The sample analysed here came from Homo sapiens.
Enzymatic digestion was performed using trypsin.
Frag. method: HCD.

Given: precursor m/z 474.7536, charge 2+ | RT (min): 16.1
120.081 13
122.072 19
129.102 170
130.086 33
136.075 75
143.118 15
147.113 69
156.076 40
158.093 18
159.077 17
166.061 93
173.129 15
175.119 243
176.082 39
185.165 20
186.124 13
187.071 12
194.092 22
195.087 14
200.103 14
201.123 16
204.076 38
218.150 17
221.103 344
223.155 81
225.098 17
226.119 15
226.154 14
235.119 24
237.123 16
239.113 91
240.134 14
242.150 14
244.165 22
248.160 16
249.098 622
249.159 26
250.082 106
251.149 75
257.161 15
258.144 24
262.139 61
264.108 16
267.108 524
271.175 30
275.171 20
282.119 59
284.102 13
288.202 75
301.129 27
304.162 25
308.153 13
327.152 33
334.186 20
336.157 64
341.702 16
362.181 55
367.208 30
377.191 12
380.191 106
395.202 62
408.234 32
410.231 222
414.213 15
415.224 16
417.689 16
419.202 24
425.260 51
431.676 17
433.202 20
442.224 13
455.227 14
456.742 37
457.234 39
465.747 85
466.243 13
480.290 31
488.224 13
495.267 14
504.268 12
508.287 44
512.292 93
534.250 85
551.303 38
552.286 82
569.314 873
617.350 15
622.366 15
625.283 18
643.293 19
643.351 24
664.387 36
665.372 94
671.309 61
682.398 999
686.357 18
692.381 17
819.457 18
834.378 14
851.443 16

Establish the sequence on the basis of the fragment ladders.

With m/z 474.7536 and charge 2+, the precursor has a neutral mass of 947.493 Da.

y ions in order from the C-terminus, measured from water plus a proton (19.018):
y1 175.119: +156.101 = R
y2 288.202: +113.083 = L/I
y3 425.260: +137.058 = H
y4 512.292: +87.032 = S
y5 569.314: +57.022 = G
y6 682.398: +113.084 = L/I
y7 819.457: +137.059 = H
Subtracting the last y ion from MH+: 129.04 = E

b-ion series, N-terminus onward, starting at 1.007 (a proton):
b2 267.108: +266.101 = a gap that may be E + H (this step gives no order)
b3 380.191: +113.083 = L/I

EHLGSHIR matches; calculated mass 947.494 Da. The mass differences alone cannot distinguish L from I.

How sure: 99%
Fragment assignments:
  682.40 y_6
  569.31 y_5
  249.10 b_2-H2O
  267.11 b_2
  175.12 y_1
  410.23 y_7++
  380.19 b_3
  665.37 y_6-NH3
  512.29 y_4
  239.11 a_2
  465.75 precursor-H2O++
  552.29 y_5-NH3
  223.16 int(HL-CO)
  288.20 y_2
  251.15 int(HL)
  395.20 int(HLGS)
  282.12 int(GSH)
  362.18 b_3-H2O
  425.26 y_3
  551.30 y_5-H2O
  664.39 y_6-H2O
  408.23 y_3-NH3
  271.18 y_2-NH3
  419.20 b_4-H2O
  258.14 int(LGS)
  643.29 b_6-H2O
  819.46 y_7
  158.09 y_1-NH3
  225.10 int(SH)
  264.11 int(GSH-H2O)
  341.70 y_6++
  240.13 int(LGS-H2O)
  495.27 y_4-NH3
  466.24 precursor-NH3++